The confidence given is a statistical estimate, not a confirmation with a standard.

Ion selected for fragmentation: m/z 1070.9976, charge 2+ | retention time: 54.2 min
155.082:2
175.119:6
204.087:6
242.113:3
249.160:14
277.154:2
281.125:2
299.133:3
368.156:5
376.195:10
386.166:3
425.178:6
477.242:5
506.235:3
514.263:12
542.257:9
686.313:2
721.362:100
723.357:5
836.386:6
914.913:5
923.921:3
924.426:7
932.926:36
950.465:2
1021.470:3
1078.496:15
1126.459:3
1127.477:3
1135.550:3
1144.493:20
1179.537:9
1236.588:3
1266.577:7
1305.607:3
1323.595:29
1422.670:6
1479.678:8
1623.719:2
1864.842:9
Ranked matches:
1) YIPGSGSGVGSTGGGADPFTGSGR, almost certain
Formula: C90H137N27O34
Monoisotopic mass: 2139.9821 Da
Mass error: -0.7 ppm
Intensity explained: 75%
Bonds covered: 14 of 23
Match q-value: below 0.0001
Protein match: PFU domain-containing protein (DPMN_057134, A0A9D4HVR4)
Protein positions: 493-516
Organism: Dreissena polymorpha
Precursor neutral mass: 2139.981 Da
Ions assigned:
175.119  y1
376.195  y4
477.242  y5
721.362  y7
836.386  y8
1021.470  y11
1078.496  y12
1179.537  y13
1266.577  y14
1323.595  y15
1422.670  y16
1479.678  y17
1623.719  y19
1864.842  y22
932.926  y22²⁺
277.154  b2
1305.607  b16
923.921  y22-H2O²⁺
249.160  a2
155.082  int. PG
242.113  int. PGS
299.133  int. PGSG
386.166  int. PGSGS

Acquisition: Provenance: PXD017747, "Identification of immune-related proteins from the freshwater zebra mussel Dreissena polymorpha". organism=Dreissena polymorpha. Cleavage enzyme: trypsin. Acquisition was done on Q Exactive HF.